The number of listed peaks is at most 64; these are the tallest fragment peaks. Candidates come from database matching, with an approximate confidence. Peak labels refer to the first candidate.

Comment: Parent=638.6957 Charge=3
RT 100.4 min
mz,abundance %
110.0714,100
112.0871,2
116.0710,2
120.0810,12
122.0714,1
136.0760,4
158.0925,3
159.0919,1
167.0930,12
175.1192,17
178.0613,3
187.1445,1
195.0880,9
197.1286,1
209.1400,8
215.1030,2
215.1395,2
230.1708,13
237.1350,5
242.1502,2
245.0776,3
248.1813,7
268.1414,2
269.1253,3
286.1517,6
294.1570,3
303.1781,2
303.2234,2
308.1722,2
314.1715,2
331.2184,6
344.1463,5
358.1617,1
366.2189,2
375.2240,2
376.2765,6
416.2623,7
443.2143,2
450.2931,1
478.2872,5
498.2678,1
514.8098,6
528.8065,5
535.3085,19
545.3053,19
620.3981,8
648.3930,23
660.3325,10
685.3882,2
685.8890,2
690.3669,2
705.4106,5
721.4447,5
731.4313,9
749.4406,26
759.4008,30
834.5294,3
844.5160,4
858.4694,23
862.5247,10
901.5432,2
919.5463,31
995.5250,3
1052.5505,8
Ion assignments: {"175.1192": "y1", "303.1781": "y2", "416.2623": "y3", "545.3053": "y4", "660.3325": "y5", "759.4008": "y6", "858.4694": "y7", "995.5250": "y8", "498.2678": "y8²⁺", "1052.5505": "y9", "331.2184": "b1", "478.2872": "b2", "535.3085": "b3", "648.3930": "b4", "749.4406": "b5", "862.5247": "b6", "919.5463": "b7", "528.8065": "b8²⁺", "685.3882": "b11²⁺", "158.0925": "y1-NH3", "286.1517": "y2-NH3", "731.4313": "b5-H2O", "844.5160": "b6-H2O", "901.5432": "b7-H2O", "303.2234": "a1", "450.2931": "a2", "620.3981": "a4", "721.4447": "a5", "834.5294": "a6", "167.0930": "internal GH-CO", "187.1445": "internal LT-CO", "195.0880": "internal GH", "197.1286": "internal LT-H2O", "209.1400": "internal HV-CO", "215.1030": "internal VD", "215.1395": "internal LT", "237.1350": "internal HV", "242.1502": "internal IQ", "245.0776": "internal DE", "294.1570": "internal GHV", "308.1722": "internal LGH", "314.1715": "internal VVD", "344.1463": "internal VDE", "358.1617": "internal DEI", "443.2143": "internal VVDE", "110.0714": "immonium H", "112.0871": "immonium R-NH3", "120.0810": "immonium F", "230.1708": "tag ion", "685.8890": "b11²⁺ M+1"}
First choice: (+229.16)-TFGLTLGHVVDEIQR (0.99)
PTMs: a TMT 6/10/11-plex tag on the N-terminus
Chemical formula: C83[13C]4H141N22[15N]O25
Calculated monoisotopic mass: 1913.0574 Da
Precursor error: +4.1 ppm
Source protein: Peroxisomal bifunctional enzyme (EHHADH, Q08426)
Protein positions: 71-85
Taxon: Homo sapiens
Measured neutral mass: 1913.065 Da

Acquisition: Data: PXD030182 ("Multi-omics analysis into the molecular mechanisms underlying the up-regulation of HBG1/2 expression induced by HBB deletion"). Species: Homo sapiens. Recorded for this sample: strain: HUDEP2; material: cells; mixed conditions: wild type and HBB knockout. The sample was digested using trypsin. Fragment spectra were generated by HCD and measured on LTQ Orbitrap.